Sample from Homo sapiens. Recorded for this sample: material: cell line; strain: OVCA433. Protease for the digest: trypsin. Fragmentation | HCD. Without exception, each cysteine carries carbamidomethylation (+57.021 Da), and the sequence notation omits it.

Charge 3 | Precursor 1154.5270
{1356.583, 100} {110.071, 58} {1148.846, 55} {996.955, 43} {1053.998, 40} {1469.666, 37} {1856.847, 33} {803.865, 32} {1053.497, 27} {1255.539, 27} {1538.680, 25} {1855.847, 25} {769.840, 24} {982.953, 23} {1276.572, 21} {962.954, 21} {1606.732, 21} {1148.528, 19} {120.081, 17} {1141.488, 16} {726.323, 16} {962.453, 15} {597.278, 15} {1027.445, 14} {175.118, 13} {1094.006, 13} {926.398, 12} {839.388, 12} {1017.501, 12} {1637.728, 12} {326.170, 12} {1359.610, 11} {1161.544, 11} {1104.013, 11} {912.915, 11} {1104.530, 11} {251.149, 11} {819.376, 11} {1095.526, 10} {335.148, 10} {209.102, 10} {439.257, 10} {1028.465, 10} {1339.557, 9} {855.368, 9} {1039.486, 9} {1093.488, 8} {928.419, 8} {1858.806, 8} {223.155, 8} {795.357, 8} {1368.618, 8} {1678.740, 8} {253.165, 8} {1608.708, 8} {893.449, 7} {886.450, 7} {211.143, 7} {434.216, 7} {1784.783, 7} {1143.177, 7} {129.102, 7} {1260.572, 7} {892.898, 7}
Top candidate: IRVGQSMNMGSDFDVFAHITNNTAEEYVCR
Conf.: 0.99
Calculated monoisotopic mass: 3460.5598 Da
Precursor mass error: -0.2 ppm
Matched intensity: 87%
Protein match: Protein-glutamine gamma-glutamyltransferase 2 (TGM2, P21980)
Protein's organism: Homo sapiens
Observed mass: 3460.559 Da
Residues whose order the peaks leave open: I1-N8, G10-S11, F13-D14
Assignments: 175.118 -> y1, 335.148 -> y2, 434.216 -> y3, 597.278 -> y4, 726.323 -> y5, 855.368 -> y6, 926.398 -> y7, 1027.445 -> y8, 1141.488 -> y9, 1255.539 -> y10, 1356.583 -> y11, 1469.666 -> y12, 1606.732 -> y13, 803.865 -> y13^2+, 839.388 -> y14^2+, 912.915 -> y15^2+, 962.453 -> y16^2+, 1093.488 -> y18^2+, 886.450 -> b8, 1017.501 -> b9, 1161.544 -> b11, 1276.572 -> b12, 1538.680 -> b14, 769.840 -> b14^2+, 1637.728 -> b15, 819.376 -> b15^2+, 1784.783 -> b16, 892.898 -> b16^2+, 1855.847 -> b17, 928.419 -> b17^2+, 996.955 -> b18^2+, 1053.497 -> b19^2+, 1104.013 -> b20^2+, 1368.618 -> b25^2+, 209.102 -> y3-17^2+, 1339.557 -> y11-17, 795.357 -> y13-17^2+, 253.165 -> b2-17, 1095.526 -> b20-17^2+, 1359.610 -> b25-18^2+, 1148.528 -> parent-18^3+, 1148.846 -> parent-17^3+, 223.155 -> internal HI-28, 251.149 -> internal HI, 110.071 -> immonium H, 120.081 -> immonium F, 962.954 -> y16^2+ iso1, 1053.998 -> b19^2+ iso1, 1856.847 -> b17 iso1